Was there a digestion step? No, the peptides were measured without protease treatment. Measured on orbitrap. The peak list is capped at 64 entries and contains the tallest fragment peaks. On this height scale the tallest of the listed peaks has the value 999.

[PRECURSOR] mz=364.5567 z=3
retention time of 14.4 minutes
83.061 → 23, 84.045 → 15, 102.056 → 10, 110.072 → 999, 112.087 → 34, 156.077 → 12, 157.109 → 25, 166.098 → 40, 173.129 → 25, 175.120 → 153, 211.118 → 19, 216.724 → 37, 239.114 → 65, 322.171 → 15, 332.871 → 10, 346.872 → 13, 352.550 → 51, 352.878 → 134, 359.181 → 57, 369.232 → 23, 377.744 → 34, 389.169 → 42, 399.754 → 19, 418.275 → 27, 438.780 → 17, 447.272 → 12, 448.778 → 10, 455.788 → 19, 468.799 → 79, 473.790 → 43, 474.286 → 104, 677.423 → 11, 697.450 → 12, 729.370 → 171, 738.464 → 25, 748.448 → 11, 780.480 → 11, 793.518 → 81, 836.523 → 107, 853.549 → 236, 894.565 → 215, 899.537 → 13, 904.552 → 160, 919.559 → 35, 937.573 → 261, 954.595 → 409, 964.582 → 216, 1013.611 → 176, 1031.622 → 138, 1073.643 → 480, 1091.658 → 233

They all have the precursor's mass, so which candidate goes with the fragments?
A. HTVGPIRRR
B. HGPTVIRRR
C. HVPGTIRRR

A. Matched b and y ion counts: 5 for A, 2 for B and 2 for C.

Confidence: 0.99
Peak annotations: imm. H = 110.072, y8 = 954.595, y8-NH3 = 937.573, y7 = 853.549, p = 1091.658, y1 = 175.120, y7-NH3 = 836.523, y8-H2O++ = 468.799, b2 = 239.114, imm. R-NH3 = 112.087, y6++ = 377.744, y1-H2O = 157.109, y6-NH3++ = 369.232, a2 = 211.118, b8-H2O = 899.537